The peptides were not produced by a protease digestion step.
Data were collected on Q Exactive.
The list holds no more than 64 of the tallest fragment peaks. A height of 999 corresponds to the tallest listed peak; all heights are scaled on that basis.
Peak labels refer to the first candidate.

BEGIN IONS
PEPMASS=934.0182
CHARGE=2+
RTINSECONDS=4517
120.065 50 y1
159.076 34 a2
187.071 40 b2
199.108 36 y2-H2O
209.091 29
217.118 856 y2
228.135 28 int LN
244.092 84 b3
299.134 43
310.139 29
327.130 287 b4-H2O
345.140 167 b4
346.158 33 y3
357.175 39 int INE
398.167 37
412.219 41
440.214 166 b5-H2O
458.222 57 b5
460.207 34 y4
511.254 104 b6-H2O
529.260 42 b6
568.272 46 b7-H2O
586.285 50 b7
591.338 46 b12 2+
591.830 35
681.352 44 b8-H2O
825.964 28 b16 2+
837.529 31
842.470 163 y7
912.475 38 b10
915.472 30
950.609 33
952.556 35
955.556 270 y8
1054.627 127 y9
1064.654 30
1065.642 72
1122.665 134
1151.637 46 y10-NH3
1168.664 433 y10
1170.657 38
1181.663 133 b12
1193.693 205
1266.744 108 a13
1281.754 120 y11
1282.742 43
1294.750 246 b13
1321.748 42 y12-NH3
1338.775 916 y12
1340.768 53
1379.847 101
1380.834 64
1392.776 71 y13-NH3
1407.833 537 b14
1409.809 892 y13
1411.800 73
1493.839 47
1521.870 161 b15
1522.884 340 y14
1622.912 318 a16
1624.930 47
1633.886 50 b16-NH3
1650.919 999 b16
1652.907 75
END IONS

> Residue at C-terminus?
Threonine, i.e. T.

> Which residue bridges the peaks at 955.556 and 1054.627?
Gap 99.071: valine (V), residue mass 99.068.

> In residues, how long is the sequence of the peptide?
Number of residues: 18.

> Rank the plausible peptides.
  DAGTIAGLNVLRIINEPT (high)

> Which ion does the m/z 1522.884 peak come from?
mz=1522.884; ion=y14; description=the last 14 residues (IAGLNVLRIINEPT), charge 1+

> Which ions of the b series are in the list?
b2, b3, b4, b5, b6, b7, b10, b12, b13, b14, b15 and b16.

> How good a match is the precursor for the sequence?
+0.4 ppm, based on a calculated m/z of 934.0178.